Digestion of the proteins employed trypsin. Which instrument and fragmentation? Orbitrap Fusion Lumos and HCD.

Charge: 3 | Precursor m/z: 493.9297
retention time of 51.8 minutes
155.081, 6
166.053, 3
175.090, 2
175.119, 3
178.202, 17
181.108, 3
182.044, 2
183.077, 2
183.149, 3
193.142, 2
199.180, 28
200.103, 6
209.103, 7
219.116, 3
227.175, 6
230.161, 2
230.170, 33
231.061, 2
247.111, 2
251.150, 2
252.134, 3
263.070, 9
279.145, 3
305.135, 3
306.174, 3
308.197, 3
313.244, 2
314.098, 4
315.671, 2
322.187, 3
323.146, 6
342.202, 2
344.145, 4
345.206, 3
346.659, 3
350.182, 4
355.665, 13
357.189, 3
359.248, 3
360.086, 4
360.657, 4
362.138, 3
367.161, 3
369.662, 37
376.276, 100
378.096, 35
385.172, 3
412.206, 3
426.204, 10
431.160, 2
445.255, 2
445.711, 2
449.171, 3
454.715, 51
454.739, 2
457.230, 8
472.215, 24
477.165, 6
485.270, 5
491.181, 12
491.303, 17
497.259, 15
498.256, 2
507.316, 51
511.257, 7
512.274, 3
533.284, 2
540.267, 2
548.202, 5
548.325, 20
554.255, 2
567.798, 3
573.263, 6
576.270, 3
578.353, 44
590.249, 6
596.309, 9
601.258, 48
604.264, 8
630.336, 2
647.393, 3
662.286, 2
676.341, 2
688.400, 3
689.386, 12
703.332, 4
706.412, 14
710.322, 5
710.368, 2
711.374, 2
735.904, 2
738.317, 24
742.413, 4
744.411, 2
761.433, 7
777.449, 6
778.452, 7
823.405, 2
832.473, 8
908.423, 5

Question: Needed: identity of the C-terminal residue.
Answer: K = lysine.

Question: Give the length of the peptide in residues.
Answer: The peptide has 11 residues.

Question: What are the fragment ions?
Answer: y1 = 376.276; y2 = 507.316; y3 = 578.353; internal-DDM[Oxidation] = 378.096; intact tag = 230.170; a2 = 199.180; y4 = 706.412; internal-IDDM[Oxidation] = 491.181; y4-NH3 = 689.386; b5 = 604.264; b4 = 457.230; internal-DDM[Oxidation]V = 477.165; y5 = 777.449; b2 = 227.175; internal-IDD = 344.145; b6 = 703.332; y4-H2O = 688.400; internal-DM[Oxidation]V = 362.138; y1-NH3 = 359.248; a5 = 576.270; b3 = 342.202; b5-CH4SO = 540.267; b7-CH4SO = 710.368

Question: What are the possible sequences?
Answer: {"LIDDM[Oxidation]VAQAMK[TMT6plex]": 0.99}